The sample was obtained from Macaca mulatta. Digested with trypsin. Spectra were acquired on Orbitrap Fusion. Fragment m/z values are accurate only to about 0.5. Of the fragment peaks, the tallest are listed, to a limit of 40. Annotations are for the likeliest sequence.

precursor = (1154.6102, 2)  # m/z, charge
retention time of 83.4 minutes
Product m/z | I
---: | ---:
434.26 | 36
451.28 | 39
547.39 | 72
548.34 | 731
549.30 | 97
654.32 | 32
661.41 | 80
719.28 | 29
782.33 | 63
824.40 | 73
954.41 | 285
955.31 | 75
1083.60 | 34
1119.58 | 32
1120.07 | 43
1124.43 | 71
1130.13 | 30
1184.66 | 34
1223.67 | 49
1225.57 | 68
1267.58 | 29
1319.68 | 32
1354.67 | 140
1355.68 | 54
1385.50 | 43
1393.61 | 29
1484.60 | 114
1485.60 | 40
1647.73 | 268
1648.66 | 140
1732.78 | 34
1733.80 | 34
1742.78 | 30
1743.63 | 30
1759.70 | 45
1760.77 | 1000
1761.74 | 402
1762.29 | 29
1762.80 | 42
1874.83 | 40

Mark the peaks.
451.28 (y1 +K(tmtpro)); 548.34 (y2 +P); 661.41 (y3 +I); 824.40 (y4 +Y); 1083.60 (y6 +C(cam)V); 1184.66 (y7 +T); 1354.67 (y9 +GL); 1874.83 (y14); 654.32 (b3 +(tmtpro)-EGY); 782.33 (b4 +Q); 954.41 (b6 +GD); 1124.43 (b8 +GL); 1225.57 (b9 +T); 1385.50 (b10 +C(cam)); 1484.60 (b11 +V); 1647.73 (b12 +Y); 1760.77 (b13 +I); 1742.78 (b13-H2O); 1732.78 (a13); 549.30 (y2 M+1); 955.31 (b6 M+1); 1355.68 (y9 M+1); 1485.60 (b11 M+1); 1648.66 (b12 M+1); 1743.63 (b13-H2O M+1); 1761.74 (b13 M+1)

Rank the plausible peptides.
(tmtpro)-EGYQGDGLTC(cam)VYIPK(tmtpro)
Confidence: very high, 99%

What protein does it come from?
Nephronectin (NPNT, A0A1D5Q1N7), residues 291 to 305 (shared; other genes: 1).